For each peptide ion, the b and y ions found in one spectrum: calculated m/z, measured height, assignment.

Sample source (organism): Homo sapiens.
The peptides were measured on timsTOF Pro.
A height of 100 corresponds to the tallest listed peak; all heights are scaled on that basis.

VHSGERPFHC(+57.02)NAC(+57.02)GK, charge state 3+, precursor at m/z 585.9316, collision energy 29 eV
  324.167 / 42.75 b3
  364.165 / 41.94 y3
  435.202 / 40.33 y4
  524.260 / 66.11 b9++
  549.245 / 21.78 y5
  604.275 / 35.47 b10++
  623.782 / 41.94 y10++
  661.296 / 58.06 b11++
  696.815 / 61.28 b12++
  709.276 / 65.33 y6
  716.814 / 50.00 y12++
  760.330 / 100.00 y13++
  846.335 / 8.06 y7
  993.403 / 47.58 y8
  1090.456 / 10.49 y9

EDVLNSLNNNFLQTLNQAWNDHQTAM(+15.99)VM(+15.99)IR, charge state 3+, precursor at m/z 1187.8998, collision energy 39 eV
  344.145 / 39.67 b3
  435.238 / 43.65 y3
  457.229 / 70.65 b4
  534.307 / 53.17 y4
  571.272 / 49.19 b5
  617.289 / 38.09 y10++
  658.304 / 100.00 b6
  674.311 / 63.48 y11++
  681.342 / 32.54 y5
  767.350 / 77.78 y12++
  771.388 / 58.74 b7
  802.869 / 22.22 y13++
  866.898 / 50.78 y14++
  885.431 / 23.01 b8
  923.920 / 42.85 y15++
  980.462 / 40.48 y16++
  981.486 / 38.89 y8
  999.474 / 38.89 b9
  1095.015 / 69.04 y18++
  1151.557 / 71.44 y19++
  1282.113 / 7.93 y21++
  1396.156 / 40.48 y23++
  1452.698 / 15.87 y24++

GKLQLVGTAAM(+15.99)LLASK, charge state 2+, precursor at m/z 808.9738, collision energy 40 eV
  299.208 / 58.89 b3
  305.182 / 85.06 y3
  418.266 / 67.29 y4
  427.266 / 67.29 b4
  531.350 / 57.03 y5
  540.350 / 48.61 b5
  639.419 / 93.46 b6
  678.385 / 21.50 y6
  749.423 / 18.69 y7
  797.488 / 37.38 b8
  820.460 / 100.00 y8
  978.529 / 39.26 y10
  1077.597 / 66.36 y11
  1190.681 / 28.03 y12
  1312.766 / 11.21 b13
  1318.740 / 36.45 y13
  1383.803 / 35.52 b14

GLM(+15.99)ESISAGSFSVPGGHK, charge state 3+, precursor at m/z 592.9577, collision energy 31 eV
  341.188 / 44.43 y7++
  341.193 / 43.07 y3
  447.191 / 59.03 b4
  486.749 / 40.28 y10++
  522.267 / 45.83 y11++
  622.325 / 31.25 y13++
  647.307 / 41.67 b6
  665.841 / 68.75 y14++
  681.368 / 100.00 y7
  730.362 / 31.93 y15++
  734.339 / 36.11 b7
  828.436 / 53.47 y8
  860.422 / 17.36 y17++
  972.490 / 34.03 y10
  1096.498 / 27.78 b11

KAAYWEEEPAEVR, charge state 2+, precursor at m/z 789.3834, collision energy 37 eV
  271.176 / 78.71 b3
  274.187 / 79.79 y2
  434.240 / 50.00 b4
  474.267 / 58.50 y4
  571.320 / 92.53 y5
  620.319 / 42.55 b5
  700.362 / 32.98 y6
  749.362 / 54.25 b6
  829.405 / 100.00 y7
  958.448 / 10.64 y8
  1007.447 / 36.18 b8
  1144.527 / 56.40 y9
  1175.537 / 47.88 b10
  1304.579 / 11.70 b11
  1307.590 / 41.48 y10
  1449.664 / 51.07 y12

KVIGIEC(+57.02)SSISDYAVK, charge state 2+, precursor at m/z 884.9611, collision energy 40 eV
  228.171 / 57.08 b2
  246.181 / 40.11 y2
  317.218 / 43.51 y3
  341.255 / 50.83 b3
  398.276 / 48.02 b4
  480.282 / 100.00 y4
  511.360 / 82.47 b5
  595.309 / 64.99 y5
  640.403 / 54.79 b6
  682.341 / 71.19 y6
  795.425 / 5.65 y7
  800.433 / 34.47 b7
  882.457 / 36.16 y8
  887.466 / 27.12 b8
  969.489 / 37.28 y9
  974.498 / 33.33 b9
  1087.582 / 35.03 b10
  1129.519 / 30.52 y10
  1174.614 / 33.33 b11
  1258.562 / 25.98 y11
  1289.641 / 11.87 b12
  1371.646 / 23.73 y12
  1428.667 / 23.17 y13
  1523.741 / 6.21 b14
  1541.752 / 7.91 y14
  1622.809 / 11.87 b15

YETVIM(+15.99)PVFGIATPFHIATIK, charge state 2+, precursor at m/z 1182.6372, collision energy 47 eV
  361.245 / 46.14 y3
  394.161 / 42.85 b3
  432.282 / 65.92 y4
  493.229 / 71.44 b4
  545.366 / 42.85 y5
  606.313 / 51.66 b5
  682.425 / 37.35 y6
  753.349 / 100.00 b6
  850.401 / 60.45 b7
  926.546 / 70.31 y8
  949.470 / 54.93 b8
  1027.594 / 39.55 y9
  1096.538 / 26.37 b9
  1098.631 / 12.08 y10
  1211.715 / 10.99 y11
  1266.644 / 84.62 b11
  1268.736 / 59.33 y12
  1415.805 / 13.18 y13

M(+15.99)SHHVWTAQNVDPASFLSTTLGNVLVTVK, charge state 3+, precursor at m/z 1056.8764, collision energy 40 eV
  246.181 / 23.07 y2
  347.229 / 66.36 y3
  446.297 / 36.06 y4
  509.193 / 19.71 b4
  547.745 / 37.50 b9++
  559.381 / 39.43 y5
  572.850 / 5.29 y11++
  604.767 / 45.19 b10++
  608.261 / 20.19 b5
  654.301 / 29.81 b11++
  658.450 / 19.23 y6
  711.815 / 51.46 b12++
  746.443 / 41.36 y14++
  760.341 / 37.01 b13++
  772.493 / 22.12 y7
  794.340 / 24.04 b6
  795.860 / 33.18 b14++
  829.514 / 42.80 y8
  839.376 / 40.87 b15++
  874.004 / 39.43 y17++
  895.388 / 23.56 b7
  912.910 / 35.57 b16++
  931.517 / 12.50 y18++
  942.598 / 34.13 y9
  966.425 / 12.50 b8
  969.452 / 86.52 b17++
  981.051 / 16.82 y19++
  1012.968 / 46.14 b18++
  1038.073 / 39.43 y20++
  1043.646 / 21.63 y10
  1063.492 / 22.60 b19++
  1094.484 / 21.15 b9
  1144.694 / 22.12 y11
  1170.557 / 100.00 b21++
  1199.068 / 29.32 b22++
  1208.527 / 5.77 b10
  1231.726 / 21.15 y12
  1281.184 / 11.54 y24++
  1305.624 / 25.00 b24++
  1307.595 / 12.02 b11
  1362.166 / 24.52 b25++
  1411.700 / 46.63 b26++
  1422.622 / 15.38 b12
  1491.878 / 25.49 y14
  1590.712 / 17.79 b14

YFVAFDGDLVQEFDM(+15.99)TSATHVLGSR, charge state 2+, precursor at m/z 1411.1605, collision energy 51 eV
  311.139 / 44.92 b2
  432.257 / 44.92 y4
  481.245 / 100.00 b4
  628.313 / 50.00 b5
  743.340 / 29.66 b6
  769.432 / 57.62 y7
  915.388 / 38.13 b8
  1028.472 / 64.40 b9
  1028.548 / 41.53 y10
  1127.541 / 18.64 b10

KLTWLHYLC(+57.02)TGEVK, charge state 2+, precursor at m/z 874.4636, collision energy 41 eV
  246.181 / 100.00 y2
  343.234 / 34.23 b3
  432.245 / 22.52 y4
  529.313 / 21.62 b4
  642.397 / 42.33 b5
  693.324 / 53.17 y6
  779.456 / 52.25 b6
  806.408 / 65.77 y7
  942.520 / 33.33 b7
  969.471 / 56.74 y8
  1106.530 / 45.04 y9
  1219.614 / 44.14 y10
  1316.682 / 10.81 b10
  1373.703 / 63.09 b11
  1502.746 / 27.93 b12
  1619.825 / 12.61 y13

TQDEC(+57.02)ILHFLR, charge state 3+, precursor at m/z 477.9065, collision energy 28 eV
  230.114 / 18.41 b2
  286.669 / 36.45 y4++
  288.203 / 19.86 y2
  343.211 / 20.58 y5++
  435.271 / 33.57 y3
  479.768 / 71.14 y7++
  499.224 / 19.86 b8++
  544.289 / 15.53 y8++
  572.330 / 100.00 y4
  601.803 / 28.52 y9++
  685.414 / 91.36 y5
  798.498 / 14.07 y6
  958.529 / 38.26 y7
  1202.599 / 7.94 y9

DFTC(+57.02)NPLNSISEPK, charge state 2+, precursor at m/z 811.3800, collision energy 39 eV
  244.166 / 100.00 y2
  460.240 / 9.30 y4
  573.324 / 12.62 y5
  774.399 / 17.27 y7
  962.404 / 3.32 b8
  1049.436 / 24.91 b9
  1162.520 / 8.64 b10
  1378.594 / 35.55 b12

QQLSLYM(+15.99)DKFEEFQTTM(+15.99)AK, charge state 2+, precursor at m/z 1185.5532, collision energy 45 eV
  257.124 / 25.27 b2
  370.208 / 34.06 b3
  457.241 / 56.05 b4
  466.233 / 10.99 y4
  567.281 / 100.00 y5
  570.325 / 10.99 b5
  695.339 / 47.24 y6
  733.388 / 69.24 b6
  995.450 / 23.07 b8
  1123.545 / 10.99 b9

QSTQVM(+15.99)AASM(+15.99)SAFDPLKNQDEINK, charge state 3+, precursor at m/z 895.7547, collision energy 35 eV
  445.204 / 30.59 b4
  503.282 / 68.21 y4
  544.273 / 44.70 b5
  551.299 / 78.81 y9++
  599.825 / 65.87 y10++
  691.308 / 43.53 b6
  746.368 / 79.98 y6
  766.391 / 62.35 y13++
  809.907 / 84.72 y14++
  833.382 / 37.65 b8
  860.411 / 63.53 y7
  926.941 / 52.93 y16++
  962.459 / 70.61 y17++
  997.978 / 12.94 y18++
  1034.477 / 100.00 b19++
  1071.496 / 58.84 y19++
  1121.030 / 43.53 y20++
  1185.059 / 56.49 y21++
  1198.643 / 51.76 y10
  1235.583 / 77.64 y22++
  1270.076 / 30.59 b23++